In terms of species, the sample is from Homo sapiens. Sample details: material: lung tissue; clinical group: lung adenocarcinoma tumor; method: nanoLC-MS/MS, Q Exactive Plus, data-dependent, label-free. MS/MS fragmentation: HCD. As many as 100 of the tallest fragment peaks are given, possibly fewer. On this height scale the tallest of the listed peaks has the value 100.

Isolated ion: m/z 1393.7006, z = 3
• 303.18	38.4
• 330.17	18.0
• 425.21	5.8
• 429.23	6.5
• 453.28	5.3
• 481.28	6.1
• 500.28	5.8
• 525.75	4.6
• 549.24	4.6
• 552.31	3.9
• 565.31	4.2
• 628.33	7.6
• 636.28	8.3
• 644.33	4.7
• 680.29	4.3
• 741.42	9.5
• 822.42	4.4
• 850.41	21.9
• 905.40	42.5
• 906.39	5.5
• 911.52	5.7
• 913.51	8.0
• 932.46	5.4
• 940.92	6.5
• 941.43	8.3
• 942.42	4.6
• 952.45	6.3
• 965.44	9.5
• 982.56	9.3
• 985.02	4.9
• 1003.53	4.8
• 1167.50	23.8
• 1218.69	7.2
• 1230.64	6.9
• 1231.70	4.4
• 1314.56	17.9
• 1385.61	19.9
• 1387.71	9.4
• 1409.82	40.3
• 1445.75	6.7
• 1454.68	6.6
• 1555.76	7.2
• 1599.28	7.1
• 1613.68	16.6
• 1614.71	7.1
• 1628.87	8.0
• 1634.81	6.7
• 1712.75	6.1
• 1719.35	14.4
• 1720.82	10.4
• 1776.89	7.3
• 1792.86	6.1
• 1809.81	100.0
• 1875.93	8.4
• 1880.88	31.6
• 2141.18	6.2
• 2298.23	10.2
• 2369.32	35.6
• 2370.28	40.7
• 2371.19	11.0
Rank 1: TDLVAQLGLASALRPDGEYTLLAPVNNAFSDDTLSMDQR as its M+1 isotope
Reliability: 0.90
PTMs: none
Elemental formula: C180H289N49O63S
Monoisotopic mass: 4177.0638 Da
Protein match: Periostin (POSTN, Q15063)
Location: 385-423
Protein's organism: Homo sapiens
Observed mass: 4178.080 Da (M+1 peak)
Marked peaks:
ion	m/z
y16	1809.81
y16++	905.40
b14	1409.82
y2	303.18
y10	1167.50
y7	850.41
y12	1385.61
b3	330.17
y11	1314.56
y14	1613.68
y32++	1719.35
b22	2298.23
b7	741.42
y8	965.44
parent-NH3+++	1387.71
b10	982.56
y5	636.28
y17++ 13C	941.43
b6	628.33
y26-NH3++	1454.68
b4	429.23
y17++	940.92
y15	1712.75
b5	500.28
internal PVNN	425.21
b9	911.52
y4	549.24